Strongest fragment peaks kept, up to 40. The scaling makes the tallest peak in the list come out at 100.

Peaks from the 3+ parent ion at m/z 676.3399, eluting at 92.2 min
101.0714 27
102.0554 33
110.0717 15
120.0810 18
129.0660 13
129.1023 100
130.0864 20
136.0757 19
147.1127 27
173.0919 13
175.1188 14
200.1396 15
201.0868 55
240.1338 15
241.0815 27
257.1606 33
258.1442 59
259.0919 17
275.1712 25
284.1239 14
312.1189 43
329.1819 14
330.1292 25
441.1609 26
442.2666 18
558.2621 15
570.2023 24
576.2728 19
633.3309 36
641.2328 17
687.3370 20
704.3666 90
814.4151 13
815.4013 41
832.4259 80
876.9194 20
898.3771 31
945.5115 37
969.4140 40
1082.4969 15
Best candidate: [Gln->pyro-Glu]-QEAEEAKEALLQASRDQK
Match confidence: almost certain
Monoisotopic mass: 2025.9967 Da
Explained intensity: 88%
Taxon: Homo sapiens
Fragment assignments:
m/z 147.11: y1
m/z 275.17: y2
m/z 633.33: y5
m/z 704.37: y6
m/z 832.43: y7
m/z 945.51: y8
m/z 241.08: b2
m/z 312.12: b3
m/z 441.16: b4
m/z 570.20: b5
m/z 898.38: b8
m/z 969.41: b9
m/z 1082.50: b10
m/z 876.92: b16++
m/z 129.10: y1-H2O
m/z 130.09: y1-NH3
m/z 257.16: y2-H2O
m/z 258.14: y2-NH3
m/z 687.34: y6-NH3
m/z 814.42: y7-H2O
m/z 815.40: y7-NH3
m/z 284.12: a3
m/z 173.09: internal EA-CO
m/z 200.14: internal AK
m/z 201.09: internal EA
m/z 259.09: internal EE
m/z 329.18: internal EAK
m/z 330.13: internal EAE
m/z 442.27: internal KEAL
m/z 101.07: imm(Q)
m/z 102.06: imm(E)

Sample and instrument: The sample was prepared from Homo sapiens. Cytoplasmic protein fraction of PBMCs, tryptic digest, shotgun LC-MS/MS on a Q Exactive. Sample details: material: peripheral blood mononuclear cells; treatment: inflammatory stimulation plus dexamethasone; extract: cytoplasmic proteins. Protease used: trypsin. Fragment ions were generated by HCD.